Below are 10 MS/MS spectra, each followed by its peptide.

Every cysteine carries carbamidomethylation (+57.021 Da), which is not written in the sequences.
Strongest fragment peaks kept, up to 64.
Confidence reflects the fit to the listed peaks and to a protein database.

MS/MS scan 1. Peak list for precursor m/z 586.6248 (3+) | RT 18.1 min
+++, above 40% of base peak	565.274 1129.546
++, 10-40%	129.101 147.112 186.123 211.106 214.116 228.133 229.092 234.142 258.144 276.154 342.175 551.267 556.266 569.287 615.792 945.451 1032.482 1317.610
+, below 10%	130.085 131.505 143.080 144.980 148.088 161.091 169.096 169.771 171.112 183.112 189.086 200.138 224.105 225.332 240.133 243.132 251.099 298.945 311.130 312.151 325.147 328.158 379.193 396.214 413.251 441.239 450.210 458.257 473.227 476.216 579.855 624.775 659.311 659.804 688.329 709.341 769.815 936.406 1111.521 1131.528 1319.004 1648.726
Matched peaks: 147.112 -> y1, 234.142 -> y2, 450.210 -> y4, 551.267 -> y5, 688.329 -> y6, 945.451 -> y9, 473.227 -> y9++, 1032.482 -> y10, 1129.546 -> y11, 565.274 -> y11++, 615.792 -> y12++, 1317.610 -> y13, 659.311 -> y13++, 228.133 -> b2, 342.175 -> b3, 441.239 -> b4, 129.101 -> y1-H2O, 130.085 -> y1-NH3, 1111.521 -> y11-H2O, 556.266 -> y11-H2O++, 211.106 -> b2-NH3, 325.147 -> b3-NH3, 709.341 -> b7-NH3, 200.138 -> a2, 161.091 -> int(ST-CO), 186.123 -> int(NV-CO), 189.086 -> int(ST), 214.116 -> int(NV), 229.092 -> int(NN), 240.133 -> int(GSL-H2O), 258.144 -> int(GSL), 328.158 -> int(NNV)
What it could be: {"LNNVSTPSGSLHTSESK": "99%"}
Chemical formula: C72H120N22O29
Theoretical neutral mass: 1756.8592 Da
Share of listed intensity explained: 73%
Taxon: Caenorhabditis elegans

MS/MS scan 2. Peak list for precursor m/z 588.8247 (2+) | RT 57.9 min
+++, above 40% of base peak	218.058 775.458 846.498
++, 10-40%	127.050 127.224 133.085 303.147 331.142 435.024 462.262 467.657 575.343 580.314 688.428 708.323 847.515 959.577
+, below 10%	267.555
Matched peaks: 462.262 -> y4, 575.343 -> y5, 688.428 -> y6, 775.458 -> y7, 846.498 -> y8, 959.577 -> y9, 218.058 -> b2, 331.142 -> b3, 303.147 -> a3, 580.314 -> p-NH3++
What it could be: {"CGIASLLSSLR": "99%"}
Chemical formula: C49H89N15O16S
Theoretical neutral mass: 1175.6332 Da
Share of listed intensity explained: 74%
Taxon: Caenorhabditis elegans

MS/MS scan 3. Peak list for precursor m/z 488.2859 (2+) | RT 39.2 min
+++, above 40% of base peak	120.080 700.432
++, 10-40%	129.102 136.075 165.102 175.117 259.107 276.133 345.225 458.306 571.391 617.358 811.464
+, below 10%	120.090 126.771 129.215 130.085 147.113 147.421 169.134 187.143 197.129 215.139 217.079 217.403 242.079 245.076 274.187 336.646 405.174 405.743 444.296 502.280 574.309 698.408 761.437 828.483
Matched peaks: 175.117 -> y1, 274.187 -> y2, 345.225 -> y3, 458.306 -> y4, 571.391 -> y5, 700.432 -> y6, 828.483 -> y7, 276.133 -> b2, 405.174 -> b3, 811.464 -> y7-NH3, 405.743 -> y7-H2O++, 259.107 -> b2-NH3, 120.080 -> immonium F
What it could be: {"FQELLAVR": "99%"}
Chemical formula: C45H74N12O12
Theoretical neutral mass: 974.5549 Da
Share of listed intensity explained: 64%
Taxon: Caenorhabditis elegans

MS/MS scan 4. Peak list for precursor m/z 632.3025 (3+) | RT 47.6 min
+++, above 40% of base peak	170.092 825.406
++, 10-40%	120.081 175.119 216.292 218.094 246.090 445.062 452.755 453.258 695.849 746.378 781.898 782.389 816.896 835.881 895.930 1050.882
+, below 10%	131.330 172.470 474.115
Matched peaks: 175.119 -> y1, 452.755 -> y7++, 695.849 -> y11++, 746.378 -> y12++, 781.898 -> y13++, 825.406 -> y14++, 246.090 -> b2, 816.896 -> y14-NH3++, 218.094 -> a2
What it could be: {"NMSATEIEDMETVLRR": "90%"}
Chemical formula: C76H131N23O29S2
Theoretical neutral mass: 1893.8924 Da
Share of listed intensity explained: 57%

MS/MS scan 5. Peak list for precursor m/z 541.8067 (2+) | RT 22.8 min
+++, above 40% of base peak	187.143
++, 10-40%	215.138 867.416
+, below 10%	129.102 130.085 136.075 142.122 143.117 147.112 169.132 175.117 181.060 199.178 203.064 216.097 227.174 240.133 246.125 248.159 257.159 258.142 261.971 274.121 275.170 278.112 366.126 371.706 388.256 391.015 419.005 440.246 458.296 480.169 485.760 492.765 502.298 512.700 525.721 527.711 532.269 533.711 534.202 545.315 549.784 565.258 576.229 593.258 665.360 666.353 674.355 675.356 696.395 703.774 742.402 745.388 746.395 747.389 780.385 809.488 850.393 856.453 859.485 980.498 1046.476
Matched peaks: 147.112 -> y1, 248.159 -> y2, 458.296 -> y4, 696.395 -> y6, 809.488 -> y7, 274.121 -> b2, 129.102 -> y1-H2O, 130.085 -> y1-NH3, 246.125 -> a2
What it could be: {"CLITHPLTK": "90%"}
Chemical formula: C48H83N13O13S
Theoretical neutral mass: 1081.5954 Da
Share of listed intensity explained: 10%
Taxon: Caenorhabditis elegans

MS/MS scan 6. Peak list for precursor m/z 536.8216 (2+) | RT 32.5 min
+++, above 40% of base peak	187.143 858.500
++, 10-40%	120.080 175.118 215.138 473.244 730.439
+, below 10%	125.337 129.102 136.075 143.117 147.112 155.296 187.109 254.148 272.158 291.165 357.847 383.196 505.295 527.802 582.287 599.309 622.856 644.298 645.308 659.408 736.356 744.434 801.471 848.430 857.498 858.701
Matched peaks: 147.112 -> y1, 659.408 -> y6, 730.439 -> y7, 801.471 -> y8, 858.500 -> y9, 215.138 -> b2, 272.158 -> b3, 129.102 -> y1-H2O, 254.148 -> b3-H2O, 187.143 -> a2
What it could be: {"TIGAATNAILK": "99%"}
Chemical formula: C47H85N13O15
Theoretical neutral mass: 1071.6288 Da
Share of listed intensity explained: 64%
Taxon: Caenorhabditis elegans

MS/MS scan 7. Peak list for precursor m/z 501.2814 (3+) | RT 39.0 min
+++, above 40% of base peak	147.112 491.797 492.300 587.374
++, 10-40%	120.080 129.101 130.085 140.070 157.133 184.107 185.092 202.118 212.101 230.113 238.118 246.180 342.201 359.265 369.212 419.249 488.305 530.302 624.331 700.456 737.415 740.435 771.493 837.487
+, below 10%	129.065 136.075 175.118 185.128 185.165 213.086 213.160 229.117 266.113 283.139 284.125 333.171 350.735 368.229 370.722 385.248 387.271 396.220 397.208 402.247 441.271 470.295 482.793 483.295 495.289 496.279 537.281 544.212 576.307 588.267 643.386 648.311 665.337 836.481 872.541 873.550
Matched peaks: 175.118 -> y1, 402.247 -> y3, 530.302 -> y4, 643.386 -> y5, 740.435 -> y6, 370.722 -> y6++, 837.487 -> y7, 419.249 -> y7++, 537.281 -> b4, 665.337 -> b5, 333.171 -> b5++, 648.311 -> b5-NH3, 120.080 -> immonium F
What it could be: {"KNFFQPPLQVQR": "90%"}
Chemical formula: C70H108N20O17
Theoretical neutral mass: 1500.8201 Da
Share of listed intensity explained: 13%
Taxon: Caenorhabditis elegans

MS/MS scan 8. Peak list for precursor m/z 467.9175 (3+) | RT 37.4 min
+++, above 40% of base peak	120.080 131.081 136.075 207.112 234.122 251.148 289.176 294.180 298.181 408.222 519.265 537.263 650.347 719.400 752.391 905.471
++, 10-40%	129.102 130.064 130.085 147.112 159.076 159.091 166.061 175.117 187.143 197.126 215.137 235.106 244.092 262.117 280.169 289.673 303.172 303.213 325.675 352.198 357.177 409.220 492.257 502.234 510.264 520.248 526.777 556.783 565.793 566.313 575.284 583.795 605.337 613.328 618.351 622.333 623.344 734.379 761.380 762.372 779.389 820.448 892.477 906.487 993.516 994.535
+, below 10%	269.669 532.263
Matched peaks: 147.112 -> y1, 294.180 -> y2, 408.222 -> y3, 537.263 -> y4, 650.347 -> y5, 325.675 -> y5++, 779.389 -> y6, 892.477 -> y7, 993.516 -> y8, 565.793 -> y9++, 622.333 -> y10++, 159.076 -> b2, 409.220 -> b4, 510.264 -> b5, 623.344 -> b6, 752.391 -> b7, 129.102 -> y1-H2O, 130.085 -> y1-NH3, 761.380 -> y6-H2O, 556.783 -> y9-H2O++, 613.328 -> y10-H2O++, 492.257 -> b5-H2O, 605.337 -> b6-H2O, 303.172 -> b6-H2O++, 734.379 -> b7-H2O, 131.081 -> a2, 187.143 -> int(TL-CO), 197.126 -> int(TL-H2O), 215.137 -> int(TL), 234.122 -> int(NF-CO), 244.092 -> int(EN), 251.148 -> int(LH), 262.117 -> int(NF), 352.198 -> int(TLH), 357.177 -> int(IEN), 120.080 -> immonium F
What it could be: {"GTLHTLEIENFK": "99%"}
Chemical formula: C63H100N16O20
Theoretical neutral mass: 1400.7300 Da
Share of listed intensity explained: 59%
Taxon: Caenorhabditis elegans

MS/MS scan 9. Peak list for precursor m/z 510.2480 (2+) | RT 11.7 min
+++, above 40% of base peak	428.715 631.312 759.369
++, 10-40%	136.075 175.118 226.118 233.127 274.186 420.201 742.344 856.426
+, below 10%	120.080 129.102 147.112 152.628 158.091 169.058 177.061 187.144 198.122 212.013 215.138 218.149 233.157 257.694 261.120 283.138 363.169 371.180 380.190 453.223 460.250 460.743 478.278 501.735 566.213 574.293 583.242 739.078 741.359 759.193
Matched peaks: 175.118 -> y1, 274.186 -> y2, 460.250 -> y4, 574.293 -> y5, 631.312 -> y6, 759.369 -> y7, 380.190 -> y7++, 856.426 -> y8, 428.715 -> y8++, 261.120 -> b2, 158.091 -> y1-NH3, 741.359 -> y7-H2O, 742.344 -> y7-NH3, 371.180 -> y7-H2O++, 420.201 -> y8-NH3++, 233.127 -> a2, 501.735 -> p-NH3++, 198.122 -> int(PQ-CO), 226.118 -> int(PQ), 283.138 -> int(PQG), 583.242 -> int(PQGNGE), 136.075 -> immonium Y
What it could be: {"YPQGNGEVR": "99%"}
Chemical formula: C43H66N14O15
Theoretical neutral mass: 1018.4832 Da
Share of listed intensity explained: 89%

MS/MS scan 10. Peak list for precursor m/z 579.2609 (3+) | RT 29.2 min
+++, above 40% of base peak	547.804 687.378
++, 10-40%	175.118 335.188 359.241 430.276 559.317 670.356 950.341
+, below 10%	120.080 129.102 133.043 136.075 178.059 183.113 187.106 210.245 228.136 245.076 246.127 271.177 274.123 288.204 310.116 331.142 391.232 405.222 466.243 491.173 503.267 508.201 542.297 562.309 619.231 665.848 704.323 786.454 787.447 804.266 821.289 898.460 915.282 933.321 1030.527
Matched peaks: 175.118 -> y1, 288.204 -> y2, 359.241 -> y3, 430.276 -> y4, 559.317 -> y5, 687.378 -> y6, 786.454 -> y7, 1030.527 -> y9, 274.123 -> b2, 331.142 -> b3, 491.173 -> b4, 619.231 -> b5, 821.289 -> b7, 950.341 -> b8, 271.177 -> y2-NH3, 542.297 -> y5-NH3, 670.356 -> y6-NH3, 335.188 -> y6-H2O++, 898.460 -> y8-NH3, 804.266 -> b7-NH3, 933.321 -> b8-NH3, 133.043 -> a1, 246.127 -> a2, 228.136 -> int(VQ), 245.076 -> int(DE)
What it could be: {"CLGCQSDEVQEAALR": "99%"}
Chemical formula: C68H114N22O27S2
Theoretical neutral mass: 1734.7665 Da
Share of listed intensity explained: 57%
Taxon: Caenorhabditis elegans

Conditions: The analysed material came from Caenorhabditis elegans. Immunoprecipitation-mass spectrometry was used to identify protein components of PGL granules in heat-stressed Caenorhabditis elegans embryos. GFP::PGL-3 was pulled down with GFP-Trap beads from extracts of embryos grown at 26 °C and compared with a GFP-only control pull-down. Experimental condition: material: embryos; treatment: heat stress (26 °C); extract: GFP-Trap immunoprecipitation. The enzyme used for digestion was trypsin. Spectra were recorded on Orbitrap Exploris 480 using HCD fragmentation.